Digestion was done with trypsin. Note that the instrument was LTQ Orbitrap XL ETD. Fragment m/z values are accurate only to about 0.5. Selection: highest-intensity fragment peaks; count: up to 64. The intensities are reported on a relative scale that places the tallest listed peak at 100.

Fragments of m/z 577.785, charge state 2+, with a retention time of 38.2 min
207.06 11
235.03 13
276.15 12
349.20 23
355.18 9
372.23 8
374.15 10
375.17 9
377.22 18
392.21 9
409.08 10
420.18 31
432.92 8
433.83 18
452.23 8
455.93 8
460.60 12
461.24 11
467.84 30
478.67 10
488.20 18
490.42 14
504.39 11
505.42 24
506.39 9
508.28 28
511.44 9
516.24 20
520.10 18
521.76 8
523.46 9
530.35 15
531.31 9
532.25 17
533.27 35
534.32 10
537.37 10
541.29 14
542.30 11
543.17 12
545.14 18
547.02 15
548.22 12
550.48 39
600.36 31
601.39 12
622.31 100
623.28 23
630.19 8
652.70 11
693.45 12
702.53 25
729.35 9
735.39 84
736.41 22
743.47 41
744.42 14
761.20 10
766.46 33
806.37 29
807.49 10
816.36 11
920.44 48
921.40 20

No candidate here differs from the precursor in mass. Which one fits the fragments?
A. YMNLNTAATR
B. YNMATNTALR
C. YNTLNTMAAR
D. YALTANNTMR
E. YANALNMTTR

It's E: YANALNMTTR.

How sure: very high, 99%
Annotation: {"276.15": "y_2", "377.22": "y_3", "508.28": "y_4", "622.31": "y_5", "735.39": "y_6", "806.37": "y_7", "920.44": "y_8", "235.03": "b_2", "349.20": "b_3", "420.18": "b_4", "533.27": "b_5", "516.24": "b_5-NH3", "207.06": "a_2", "392.21": "a_4", "534.32": "b_5 13C", "623.28": "y_5 13C", "736.41": "y_6 13C", "807.49": "y_7 13C", "921.40": "y_8 13C"}